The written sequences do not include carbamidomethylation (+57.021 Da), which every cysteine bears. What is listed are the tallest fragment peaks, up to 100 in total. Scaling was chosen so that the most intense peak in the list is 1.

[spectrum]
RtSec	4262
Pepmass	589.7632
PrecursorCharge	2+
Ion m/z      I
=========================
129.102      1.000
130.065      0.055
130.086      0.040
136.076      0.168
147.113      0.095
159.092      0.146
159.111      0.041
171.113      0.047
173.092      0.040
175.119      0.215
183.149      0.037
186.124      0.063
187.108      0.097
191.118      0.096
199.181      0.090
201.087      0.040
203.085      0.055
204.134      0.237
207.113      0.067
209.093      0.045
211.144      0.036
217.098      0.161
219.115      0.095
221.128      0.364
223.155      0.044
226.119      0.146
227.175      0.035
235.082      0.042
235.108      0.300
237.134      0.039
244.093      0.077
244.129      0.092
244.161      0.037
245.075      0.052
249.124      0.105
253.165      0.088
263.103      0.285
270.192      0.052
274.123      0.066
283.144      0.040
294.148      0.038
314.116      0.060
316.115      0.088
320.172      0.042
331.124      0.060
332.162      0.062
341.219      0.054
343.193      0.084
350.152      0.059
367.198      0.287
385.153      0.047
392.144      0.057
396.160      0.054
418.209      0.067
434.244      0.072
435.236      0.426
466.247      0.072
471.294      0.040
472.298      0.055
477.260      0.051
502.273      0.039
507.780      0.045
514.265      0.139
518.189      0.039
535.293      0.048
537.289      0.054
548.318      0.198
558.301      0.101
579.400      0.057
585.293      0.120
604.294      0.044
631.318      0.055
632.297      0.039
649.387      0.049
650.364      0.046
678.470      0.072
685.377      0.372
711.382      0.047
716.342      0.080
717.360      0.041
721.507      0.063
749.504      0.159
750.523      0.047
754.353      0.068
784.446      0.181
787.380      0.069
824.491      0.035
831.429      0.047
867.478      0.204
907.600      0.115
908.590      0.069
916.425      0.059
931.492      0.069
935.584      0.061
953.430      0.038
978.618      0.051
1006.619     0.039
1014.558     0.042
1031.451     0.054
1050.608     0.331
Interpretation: FDEAMAFYGK [secure]
Molecular formula: C55H75N11O16S; Bonds covered: 8 of 9; Source protein: 3-demethylubiquinone-9 3-methyltransferase (ubiG, Q1LEU4); Taxon: Cupriavidus metallidurans; Neutral mass: 1177.512 Da
Ions assigned: y1-H2O at 129.10, y1-NH3 at 130.09, imm Y at 136.08, y1 at 147.11, y2-H2O at 186.12, y2-NH3 at 187.11, y2 at 204.13, a2 at 235.11, b2 at 263.10, internal-AMA at 274.12, internal-DEA at 316.12, internal-MAF at 350.15, y3 at 367.20, b3 at 392.14, y4 at 514.27, y6 at 716.34, y7 at 787.38, y8 at 916.43, y9 at 1031.45

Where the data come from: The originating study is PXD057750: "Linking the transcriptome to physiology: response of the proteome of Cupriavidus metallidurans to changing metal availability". The sample analysed here came from Cupriavidus metallidurans CH34. Sample conditions: medium: Tris-buffered mineral salt medium with sodium gluconate. Proteolytic enzyme: trypsin. Instrument: Orbitrap Exploris 480 (fragmentation by HCD).